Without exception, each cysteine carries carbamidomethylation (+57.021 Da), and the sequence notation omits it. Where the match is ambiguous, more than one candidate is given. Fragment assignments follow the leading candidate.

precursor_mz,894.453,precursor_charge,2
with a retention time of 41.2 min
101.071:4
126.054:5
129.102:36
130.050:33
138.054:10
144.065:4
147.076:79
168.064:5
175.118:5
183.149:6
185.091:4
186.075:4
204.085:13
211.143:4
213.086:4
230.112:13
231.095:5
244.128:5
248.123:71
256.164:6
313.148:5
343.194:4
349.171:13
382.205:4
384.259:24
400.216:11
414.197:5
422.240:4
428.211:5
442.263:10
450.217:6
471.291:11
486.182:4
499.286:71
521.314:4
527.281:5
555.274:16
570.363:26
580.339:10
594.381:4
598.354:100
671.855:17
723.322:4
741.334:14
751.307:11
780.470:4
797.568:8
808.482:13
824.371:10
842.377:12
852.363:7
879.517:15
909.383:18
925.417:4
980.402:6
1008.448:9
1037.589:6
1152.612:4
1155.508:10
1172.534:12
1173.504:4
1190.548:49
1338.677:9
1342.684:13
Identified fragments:
147.076 → y1+
248.123 → y2+
349.171 → y3+
450.217 → y4+
751.307 → y7+
852.363 → y8+
909.383 → y9+
980.402 → y10+
1190.548 → y12+
343.194 → b3+
400.216 → b4+
499.286 → b5+
598.354 → b6+
808.482 → b8+
879.517 → b9+
1037.589 → b11+
1152.612 → b12+
1338.677 → b14+
130.050 → y1-NH3+
230.112 → y2-H2O+
231.095 → y2-NH3+
1172.534 → y12-H2O+
1173.504 → y12-NH3+
382.205 → b4-H2O+
580.339 → b6-H2O+
471.291 → a5+
183.149 → int PL-CO
211.143 → int PL
244.128 → int DK
256.164 → int GVV
384.259 → int KGVV
555.274 → int PLAGTD
101.071 → immonium Q
Proposed peptide: VDKGVVPLAGTDGETTTQ (almost certain)
Modifications: none; Taxon: Homo sapiens; Measured neutral mass: 1786.891 Da; Stretches of unproven order: V1-K3, P7-L8, G13-E14

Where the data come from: Organism of origin: Homo sapiens. The sample: material: ejaculated spermatozoa. Peptides were fragmented with HCD.